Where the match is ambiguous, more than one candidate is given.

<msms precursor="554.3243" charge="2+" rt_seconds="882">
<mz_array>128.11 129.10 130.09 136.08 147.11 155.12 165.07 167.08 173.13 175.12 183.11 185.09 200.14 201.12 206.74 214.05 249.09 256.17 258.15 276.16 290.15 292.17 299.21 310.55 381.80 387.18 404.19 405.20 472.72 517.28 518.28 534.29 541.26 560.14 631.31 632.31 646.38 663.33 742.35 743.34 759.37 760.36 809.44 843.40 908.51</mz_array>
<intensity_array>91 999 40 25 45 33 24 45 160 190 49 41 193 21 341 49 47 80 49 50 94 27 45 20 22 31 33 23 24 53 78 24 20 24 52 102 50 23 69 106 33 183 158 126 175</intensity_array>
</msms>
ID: AKVYKLEEK (confident)
Backbone bonds with an ion: 7 of 8; Protein match: Toprim domain-containing protein (PF1867, Q8TZW0); Protein positions: 187-195; Organism: Pyrococcus furiosus; Measured neutral mass: 1106.634 Da; Residues whose order the peaks leave open: A1-K2
Peak identities: y1-H2O (129.10), y1-NH3 (130.09), imm(Y) (136.08), y1 (147.11), b2-NH3 (183.11), b2 (200.14), y2-H2O (258.15), y2 (276.16), b3 (299.21), y3 (405.20), y4 (518.28), int(YKLE) (534.29), y5 (646.38), y6 (809.44), y7 (908.51)

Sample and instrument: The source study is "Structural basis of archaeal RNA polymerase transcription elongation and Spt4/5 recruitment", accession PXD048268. The sample derives from Pyrococcus furiosus. Sample conditions: strain: HisOnly; material: His-tag affinity eluate from cell lysate; genotype: plasmid expressing 6xHis-tag only; treatment: pulldown bait: His-tag only (control); time: 12 hours growth; medium: half-strength SME with yeast extract, peptone, pyruvate; setting: 95 °C, anaerobic. The proteins had been digested by trypsin. Tandem mass spectra were obtained on Q Exactive HF.